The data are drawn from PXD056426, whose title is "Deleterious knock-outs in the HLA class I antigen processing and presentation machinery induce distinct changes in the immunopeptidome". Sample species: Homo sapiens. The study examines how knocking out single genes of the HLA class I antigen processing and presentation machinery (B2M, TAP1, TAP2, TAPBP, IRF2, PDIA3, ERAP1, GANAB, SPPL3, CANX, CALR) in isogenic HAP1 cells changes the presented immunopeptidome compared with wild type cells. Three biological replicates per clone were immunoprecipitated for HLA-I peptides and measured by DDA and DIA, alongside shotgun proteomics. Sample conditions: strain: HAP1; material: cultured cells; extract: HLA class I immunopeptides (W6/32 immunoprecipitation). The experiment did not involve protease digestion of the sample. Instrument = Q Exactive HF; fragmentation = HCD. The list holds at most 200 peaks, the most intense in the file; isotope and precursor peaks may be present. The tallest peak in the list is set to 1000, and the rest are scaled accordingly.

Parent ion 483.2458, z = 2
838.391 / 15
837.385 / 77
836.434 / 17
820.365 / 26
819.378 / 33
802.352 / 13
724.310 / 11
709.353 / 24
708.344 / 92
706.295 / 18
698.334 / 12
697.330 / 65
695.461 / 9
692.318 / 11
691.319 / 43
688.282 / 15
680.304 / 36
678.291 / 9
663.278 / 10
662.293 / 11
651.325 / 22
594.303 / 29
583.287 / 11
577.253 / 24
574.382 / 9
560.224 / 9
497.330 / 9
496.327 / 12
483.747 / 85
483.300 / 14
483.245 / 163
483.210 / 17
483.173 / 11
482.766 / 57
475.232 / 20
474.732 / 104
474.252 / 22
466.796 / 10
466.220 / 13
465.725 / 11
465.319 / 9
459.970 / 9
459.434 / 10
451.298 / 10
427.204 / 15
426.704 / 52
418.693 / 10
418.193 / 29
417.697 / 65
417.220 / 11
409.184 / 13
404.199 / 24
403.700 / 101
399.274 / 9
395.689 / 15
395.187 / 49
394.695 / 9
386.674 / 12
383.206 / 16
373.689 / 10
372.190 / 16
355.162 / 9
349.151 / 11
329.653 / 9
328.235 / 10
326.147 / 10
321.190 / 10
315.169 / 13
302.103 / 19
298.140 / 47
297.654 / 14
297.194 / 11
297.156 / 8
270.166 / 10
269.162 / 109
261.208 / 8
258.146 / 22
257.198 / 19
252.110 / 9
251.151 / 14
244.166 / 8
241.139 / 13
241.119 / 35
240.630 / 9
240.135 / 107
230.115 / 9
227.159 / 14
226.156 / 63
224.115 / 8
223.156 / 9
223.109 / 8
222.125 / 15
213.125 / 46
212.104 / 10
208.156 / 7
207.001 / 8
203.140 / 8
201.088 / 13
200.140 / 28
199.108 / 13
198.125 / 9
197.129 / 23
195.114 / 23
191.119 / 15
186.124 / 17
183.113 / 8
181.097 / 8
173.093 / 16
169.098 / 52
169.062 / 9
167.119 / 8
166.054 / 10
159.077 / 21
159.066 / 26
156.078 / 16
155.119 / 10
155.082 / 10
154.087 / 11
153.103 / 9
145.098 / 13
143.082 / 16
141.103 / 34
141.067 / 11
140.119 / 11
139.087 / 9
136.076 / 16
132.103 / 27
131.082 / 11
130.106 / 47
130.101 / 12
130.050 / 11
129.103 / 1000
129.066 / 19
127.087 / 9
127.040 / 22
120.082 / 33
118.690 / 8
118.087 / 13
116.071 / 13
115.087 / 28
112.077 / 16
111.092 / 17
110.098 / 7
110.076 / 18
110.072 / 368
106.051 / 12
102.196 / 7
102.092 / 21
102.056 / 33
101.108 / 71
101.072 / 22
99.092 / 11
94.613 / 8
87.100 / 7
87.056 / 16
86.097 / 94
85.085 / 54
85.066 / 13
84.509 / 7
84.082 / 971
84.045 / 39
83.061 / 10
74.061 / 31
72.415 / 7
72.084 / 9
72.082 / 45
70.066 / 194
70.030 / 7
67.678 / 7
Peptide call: KEGGPNNHL
Probability: 99%
Formula: C40H64N14O14 | Calculated monoisotopic mass: 964.4726 Da | Precursor mass error: +4.6 ppm | Backbone bonds with an ion: 7 of 8 | Taxon: Homo sapiens | Order not fixed by the main ion series: P5-N6
Assigned peaks:
* 70.066 = immonium P
* 84.045 = immonium E-H2O
* 84.082 = immonium K-NH3
* 85.085 = immonium K-NH3 13C
* 86.097 = immonium L/I
* 87.056 = immonium N
* 87.100 = immonium L/I 13C
* 101.108 = a1
* 102.056 = immonium E
* 110.072 = immonium H
* 132.103 = y1
* 212.104 = int(GGP)
* 240.135 = b2-H2O
* 241.119 = b2-NH3
* 241.139 = b2-H2O 13C
* 251.151 = y2-H2O
* 258.146 = b2
* 269.162 = y2
* 270.166 = y2 13C
* 297.156 = b3-H2O
* 297.654 = y5^2
* 298.140 = b3-NH3
* 315.169 = b3
* 326.147 = int(PNN)
* 355.162 = b4-NH3
* 372.190 = b4
* 383.206 = y3
* 409.184 = b8-NH3^2
* 417.697 = b8^2
* 474.732 = parent-NH3^2
* 475.232 = parent-NH3^2 13C
* 483.245 = parent^2
* 483.747 = parent^2 13C
* 583.287 = b6
* 594.303 = y5
* 651.325 = y6
* 680.304 = b7-NH3
* 691.319 = y7-NH3
* 692.318 = y7-NH3 13C
* 697.330 = b7
* 698.334 = b7 13C
* 708.344 = y7
* 709.353 = y7 13C
* 819.378 = y8-H2O
* 820.365 = y8-NH3
* 837.385 = y8
* 838.391 = y8 13C